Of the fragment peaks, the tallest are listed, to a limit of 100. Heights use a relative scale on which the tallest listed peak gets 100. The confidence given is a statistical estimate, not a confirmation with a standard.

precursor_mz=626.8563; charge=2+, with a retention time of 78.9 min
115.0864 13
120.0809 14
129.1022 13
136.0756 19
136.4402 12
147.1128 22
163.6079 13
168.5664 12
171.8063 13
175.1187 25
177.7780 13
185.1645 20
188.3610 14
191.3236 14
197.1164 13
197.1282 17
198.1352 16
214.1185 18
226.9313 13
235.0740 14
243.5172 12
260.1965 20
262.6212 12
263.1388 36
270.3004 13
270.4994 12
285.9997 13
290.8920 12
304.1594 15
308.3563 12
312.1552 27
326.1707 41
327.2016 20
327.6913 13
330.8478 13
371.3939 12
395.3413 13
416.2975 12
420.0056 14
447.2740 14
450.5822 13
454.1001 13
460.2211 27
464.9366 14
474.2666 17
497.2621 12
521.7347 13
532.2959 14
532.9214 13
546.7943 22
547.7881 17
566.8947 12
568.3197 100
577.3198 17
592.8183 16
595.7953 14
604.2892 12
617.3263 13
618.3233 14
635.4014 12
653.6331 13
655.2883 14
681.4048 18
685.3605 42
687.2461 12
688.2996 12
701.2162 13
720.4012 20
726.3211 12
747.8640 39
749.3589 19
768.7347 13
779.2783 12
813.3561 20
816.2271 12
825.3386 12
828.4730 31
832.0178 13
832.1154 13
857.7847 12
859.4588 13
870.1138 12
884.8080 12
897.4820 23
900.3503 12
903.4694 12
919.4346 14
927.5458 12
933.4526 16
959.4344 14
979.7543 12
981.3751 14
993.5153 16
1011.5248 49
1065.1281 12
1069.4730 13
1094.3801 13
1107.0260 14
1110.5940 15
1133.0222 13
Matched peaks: 175.1187 -> y1 +R; 568.3197 -> y6; 681.4048 -> y7 +I; 828.4730 -> y8 +F; 927.5458 -> y9 +V; 577.3198 -> y11++ +PE; 197.1282 -> b2 +VP; 326.1707 -> b3 +E; 120.0809 -> F immonium
Rank 1: VPEVFIPPAGAR (prob. 99%)
Mods: none | Theoretical neutral mass: 1251.6976 Da | Precursor mass error: +0.4 ppm | Matched intensity: 16% | Bonds covered: 7 of 11 | Order not shown by the fragments: P7-A11

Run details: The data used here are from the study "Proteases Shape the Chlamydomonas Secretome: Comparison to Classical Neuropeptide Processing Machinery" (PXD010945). Origin (species): Chlamydomonas reinhardtii. Recorded for this sample: material: soluble secretome of mating gametes; extract: SDS-PAGE gel slice, tryptic digest. Peptides were produced with trypsin as the protease. What were the spectra measured on? Orbitrap Fusion.